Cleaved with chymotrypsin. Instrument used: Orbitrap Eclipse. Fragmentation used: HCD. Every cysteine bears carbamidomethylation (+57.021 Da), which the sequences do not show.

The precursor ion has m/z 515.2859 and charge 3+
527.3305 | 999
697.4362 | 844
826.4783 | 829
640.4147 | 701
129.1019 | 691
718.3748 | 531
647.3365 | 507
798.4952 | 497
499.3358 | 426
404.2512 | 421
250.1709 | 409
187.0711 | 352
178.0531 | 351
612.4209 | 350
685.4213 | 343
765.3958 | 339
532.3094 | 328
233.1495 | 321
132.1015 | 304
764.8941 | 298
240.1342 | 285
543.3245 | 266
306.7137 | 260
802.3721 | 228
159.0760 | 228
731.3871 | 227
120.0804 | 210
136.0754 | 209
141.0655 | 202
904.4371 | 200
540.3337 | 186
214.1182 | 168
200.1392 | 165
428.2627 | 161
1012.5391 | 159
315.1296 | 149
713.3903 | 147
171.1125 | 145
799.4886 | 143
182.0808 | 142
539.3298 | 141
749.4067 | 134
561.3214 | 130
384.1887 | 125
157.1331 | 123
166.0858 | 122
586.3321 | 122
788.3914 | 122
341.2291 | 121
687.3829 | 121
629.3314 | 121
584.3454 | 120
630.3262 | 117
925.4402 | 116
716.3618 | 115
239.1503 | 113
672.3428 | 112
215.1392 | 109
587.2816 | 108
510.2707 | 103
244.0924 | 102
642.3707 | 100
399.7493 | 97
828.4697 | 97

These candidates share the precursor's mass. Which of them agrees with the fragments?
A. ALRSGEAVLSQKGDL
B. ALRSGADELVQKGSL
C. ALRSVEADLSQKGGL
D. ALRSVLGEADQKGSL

Candidate D. Matching the b and y ions to the spectrum gives 4 for A, 6 for B, 4 for C and 13 for D.

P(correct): 0.99
Fragment matches:
m/z 132.1015: y1
m/z 157.1331: a2
m/z 315.1296: internal ADQ
m/z 341.2291: b3
m/z 404.2512: y4
m/z 428.2627: b4
m/z 499.3358: a5
m/z 527.3305: b5
m/z 532.3094: y5
m/z 612.4209: a6
m/z 629.3314: y6-H2O
m/z 640.4147: b6
m/z 647.3365: y6
m/z 697.4362: b7
m/z 718.3748: y7
m/z 826.4783: b8
m/z 904.4371: y9
m/z 1012.5391: b10